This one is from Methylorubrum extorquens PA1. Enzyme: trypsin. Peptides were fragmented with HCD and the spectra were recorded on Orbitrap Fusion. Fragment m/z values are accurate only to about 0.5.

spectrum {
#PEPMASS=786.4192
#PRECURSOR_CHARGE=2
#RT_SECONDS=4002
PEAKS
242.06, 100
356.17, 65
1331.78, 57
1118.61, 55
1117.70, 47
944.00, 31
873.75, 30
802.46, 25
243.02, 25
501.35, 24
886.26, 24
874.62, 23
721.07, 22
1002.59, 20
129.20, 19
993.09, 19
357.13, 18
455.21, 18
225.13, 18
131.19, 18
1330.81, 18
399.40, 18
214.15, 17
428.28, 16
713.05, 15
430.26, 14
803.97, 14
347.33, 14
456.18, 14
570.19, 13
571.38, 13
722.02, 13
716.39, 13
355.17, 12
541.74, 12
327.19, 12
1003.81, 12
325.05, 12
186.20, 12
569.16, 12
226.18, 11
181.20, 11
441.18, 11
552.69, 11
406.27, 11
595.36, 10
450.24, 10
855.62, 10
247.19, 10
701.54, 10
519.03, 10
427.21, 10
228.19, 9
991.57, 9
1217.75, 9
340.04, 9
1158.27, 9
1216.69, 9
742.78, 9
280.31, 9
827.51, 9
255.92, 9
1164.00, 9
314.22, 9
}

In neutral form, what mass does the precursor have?
M = (m/z − 1.00728) × 2 = 1570.824 Da.

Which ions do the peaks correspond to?
| m/z | ion |
|---|---|
| 129.20 | y1-H2O |
| 214.15 | a2 |
| 225.13 | b2-NH3 |
| 242.06 | b2 |
| 356.17 | b3 |
| 357.13 | b3 isotope |
| 427.21 | a4 |
| 430.26 | y4 |
| 455.21 | b4 |
| 501.35 | y5 |
| 570.19 | b5 |
| 701.54 | y7 |
| 802.46 | y8 |
| 873.75 | y9 |
| 1002.59 | y10 |
| 1117.70 | y11 |
| 1216.69 | y12 |
| 1330.81 | y13 |

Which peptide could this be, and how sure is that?
1. IQNVDEATAEALGLK - 0.99

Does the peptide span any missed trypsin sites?
None.